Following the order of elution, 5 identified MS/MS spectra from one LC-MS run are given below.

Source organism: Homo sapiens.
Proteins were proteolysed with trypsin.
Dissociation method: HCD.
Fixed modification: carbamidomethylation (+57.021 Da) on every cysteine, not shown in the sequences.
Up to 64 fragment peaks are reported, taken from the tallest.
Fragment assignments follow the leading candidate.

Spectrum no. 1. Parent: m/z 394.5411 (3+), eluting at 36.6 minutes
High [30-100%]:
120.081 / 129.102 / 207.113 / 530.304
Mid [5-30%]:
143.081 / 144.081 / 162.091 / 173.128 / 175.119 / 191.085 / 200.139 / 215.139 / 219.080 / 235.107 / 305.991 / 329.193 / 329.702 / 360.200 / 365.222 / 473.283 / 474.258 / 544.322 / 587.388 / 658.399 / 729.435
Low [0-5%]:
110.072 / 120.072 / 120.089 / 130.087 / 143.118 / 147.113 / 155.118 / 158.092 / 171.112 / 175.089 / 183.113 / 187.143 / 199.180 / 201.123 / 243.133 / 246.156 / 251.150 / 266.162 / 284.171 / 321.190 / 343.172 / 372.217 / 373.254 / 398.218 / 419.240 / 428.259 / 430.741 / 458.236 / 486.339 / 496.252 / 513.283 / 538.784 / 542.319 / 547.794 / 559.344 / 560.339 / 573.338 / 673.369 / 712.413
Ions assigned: 175.119 = y1, 246.156 = y2, 360.200 = y3, 473.283 = y4, 530.304 = y5, 658.399 = y6, 329.702 = y6²⁺, 729.435 = y7, 365.222 = y7²⁺, 430.741 = y8²⁺, 474.258 = y9²⁺, 547.794 = y10²⁺, 235.107 = b2, 158.092 = y1-NH3, 343.172 = y3-NH3, 321.190 = y6-NH3²⁺, 712.413 = y7-NH3, 538.784 = y10-H2O²⁺, 207.113 = a2, 143.118 = internal GL-CO, 171.112 = internal GL, 191.085 = internal SM-CO, 200.139 = internal AK, 219.080 = internal SM, 120.081 = F immonium
Sequences that fit:
- SFSMAKGLNAR (99%)
Bond coverage: 10 of 10

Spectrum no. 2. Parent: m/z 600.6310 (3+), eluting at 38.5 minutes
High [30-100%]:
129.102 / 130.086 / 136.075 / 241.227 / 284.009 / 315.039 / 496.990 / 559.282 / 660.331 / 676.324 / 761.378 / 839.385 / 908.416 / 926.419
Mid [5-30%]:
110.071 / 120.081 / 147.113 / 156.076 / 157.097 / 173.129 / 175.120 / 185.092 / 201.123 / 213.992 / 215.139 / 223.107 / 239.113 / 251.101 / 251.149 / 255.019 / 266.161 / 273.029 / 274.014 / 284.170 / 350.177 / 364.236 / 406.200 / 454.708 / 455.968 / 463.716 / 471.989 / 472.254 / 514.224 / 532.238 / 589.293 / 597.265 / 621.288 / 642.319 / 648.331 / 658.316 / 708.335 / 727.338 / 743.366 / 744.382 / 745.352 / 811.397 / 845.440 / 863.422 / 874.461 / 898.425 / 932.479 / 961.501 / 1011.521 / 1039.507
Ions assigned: 147.113 = y1, 284.170 = y2, 472.254 = y4, 559.282 = y5, 660.331 = y6, 761.378 = y7, 874.461 = y8, 961.501 = y9, 589.293 = b5, 676.324 = b6, 839.385 = b7, 926.419 = b8, 463.716 = b8²⁺, 1039.507 = b9, 708.335 = b13²⁺, 129.102 = y1-H2O, 130.086 = y1-NH3, 266.161 = y2-H2O, 642.319 = y6-H2O, 743.366 = y7-H2O, 658.316 = b6-H2O, 908.416 = b8-H2O, 454.708 = b8-H2O²⁺, 648.331 = a6, 811.397 = a7, 898.425 = a8, 173.129 = internal LS-CO, 201.123 = internal LS, 215.139 = internal LT, 223.107 = internal SY-CO, 239.113 = internal TH, 251.101 = internal SY, 110.071 = H immonium, 136.075 = Y immonium
Sequences that fit:
- MMRGLSYSLTTSSTHK (99%)
Bond coverage: 11 of 15

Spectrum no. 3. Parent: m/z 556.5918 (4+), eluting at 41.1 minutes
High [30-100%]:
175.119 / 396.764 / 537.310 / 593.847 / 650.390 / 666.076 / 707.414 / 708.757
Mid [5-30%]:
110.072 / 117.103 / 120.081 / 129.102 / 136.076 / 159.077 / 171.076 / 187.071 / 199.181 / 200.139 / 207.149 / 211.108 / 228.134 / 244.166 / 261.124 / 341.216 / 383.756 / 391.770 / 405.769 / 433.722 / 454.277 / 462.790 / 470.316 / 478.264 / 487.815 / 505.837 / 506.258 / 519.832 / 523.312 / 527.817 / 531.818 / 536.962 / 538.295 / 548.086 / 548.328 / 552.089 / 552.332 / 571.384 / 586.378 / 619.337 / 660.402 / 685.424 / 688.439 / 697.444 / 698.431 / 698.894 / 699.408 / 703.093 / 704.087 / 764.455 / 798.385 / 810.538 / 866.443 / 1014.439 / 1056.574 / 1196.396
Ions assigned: 175.119 = y1, 506.258 = y4, 619.337 = y5, 537.310 = y9²⁺, 593.847 = y10²⁺, 650.390 = y11²⁺, 707.414 = y12²⁺, 552.332 = y14³⁺, 666.076 = y17³⁺, 708.757 = y18³⁺, 228.134 = b2, 697.444 = b6, 810.538 = b7, 405.769 = b7²⁺, 462.790 = b8²⁺, 1056.574 = y9-NH3, 698.894 = y12-NH3²⁺, 211.108 = b2-NH3, 396.764 = b7-H2O²⁺, 454.277 = b8-NH3²⁺, 200.139 = a2, 552.089 = p-H2O⁴⁺, 341.216 = internal INL, 470.316 = internal KRGK
Sequences that fit:
- VQKRGKINLIGRLQLTTER (99%)
Bond coverage: 11 of 18

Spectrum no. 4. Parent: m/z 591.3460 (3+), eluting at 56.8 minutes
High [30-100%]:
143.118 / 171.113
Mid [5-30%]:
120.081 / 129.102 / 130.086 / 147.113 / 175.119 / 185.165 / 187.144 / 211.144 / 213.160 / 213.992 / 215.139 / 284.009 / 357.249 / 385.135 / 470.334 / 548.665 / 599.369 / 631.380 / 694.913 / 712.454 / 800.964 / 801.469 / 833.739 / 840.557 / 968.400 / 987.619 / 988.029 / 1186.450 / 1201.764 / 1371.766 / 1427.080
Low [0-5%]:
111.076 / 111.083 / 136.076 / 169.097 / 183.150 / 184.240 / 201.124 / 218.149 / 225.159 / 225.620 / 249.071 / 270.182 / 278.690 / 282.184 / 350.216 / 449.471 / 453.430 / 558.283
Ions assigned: 147.113 = y1, 357.249 = y3, 470.334 = y4, 599.369 = y5, 712.454 = y6, 840.557 = y7, 987.619 = y8, 1201.764 = y10, 801.469 = y14²⁺, 171.113 = b2, 270.182 = b3, 129.102 = y1-H2O, 130.086 = y1-NH3, 143.118 = a2, 183.150 = internal LP-CO, 187.144 = internal TI-CO, 211.144 = internal LP, 215.139 = internal TI, 120.081 = F immonium
Sequences that fit:
- AVVN(+0.98)DATIFKLELPLK (98%)
Bond coverage: 10 of 15

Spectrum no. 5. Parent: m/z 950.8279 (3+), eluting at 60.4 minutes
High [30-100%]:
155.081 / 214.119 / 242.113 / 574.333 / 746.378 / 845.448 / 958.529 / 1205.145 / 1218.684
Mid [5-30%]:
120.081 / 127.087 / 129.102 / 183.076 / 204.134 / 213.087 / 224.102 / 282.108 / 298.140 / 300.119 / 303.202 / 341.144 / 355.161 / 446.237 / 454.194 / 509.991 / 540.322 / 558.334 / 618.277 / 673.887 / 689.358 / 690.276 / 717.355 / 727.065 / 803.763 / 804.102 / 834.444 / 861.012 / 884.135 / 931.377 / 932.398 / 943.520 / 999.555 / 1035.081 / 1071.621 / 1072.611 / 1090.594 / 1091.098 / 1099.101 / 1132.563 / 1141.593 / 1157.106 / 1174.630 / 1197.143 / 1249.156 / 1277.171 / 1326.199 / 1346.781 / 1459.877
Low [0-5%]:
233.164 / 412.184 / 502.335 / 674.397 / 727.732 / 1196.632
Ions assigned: 204.134 = y2, 303.202 = y3, 574.333 = y5, 689.358 = y6, 746.378 = y7, 845.448 = y8, 958.529 = y9, 1071.621 = y10, 1218.684 = y11, 1346.781 = y12, 673.887 = y12²⁺, 999.555 = y17²⁺, 1035.081 = y18²⁺, 1099.101 = y19²⁺, 1205.145 = y21²⁺, 1277.171 = y23²⁺, 884.135 = y24³⁺, 298.140 = b3, 355.161 = b4, 129.102 = y1-H2O, 1090.594 = y19-NH3²⁺, 1196.632 = y21-NH3²⁺, 183.076 = b2-H2O, 127.087 = internal PG-CO, 155.081 = internal PG, 213.087 = internal PD, 224.102 = internal PGS-H2O, 242.113 = internal PGS, 282.108 = internal SPD-H2O, 300.119 = internal SPD, 341.144 = internal PDQ, 412.184 = internal PDQA, 454.194 = internal PGSPD, 502.335 = internal FLLK, 690.276 = internal PDQAYD, 120.081 = F immonium, 1091.098 = y19-NH3²⁺ isotope, 1197.143 = y21-NH3²⁺ isotope
Sequences that fit:
- (+42.01)-SAPGSPDQAYDFLLKFLLVGDRDVGK (99%)
Bond coverage: 17 of 25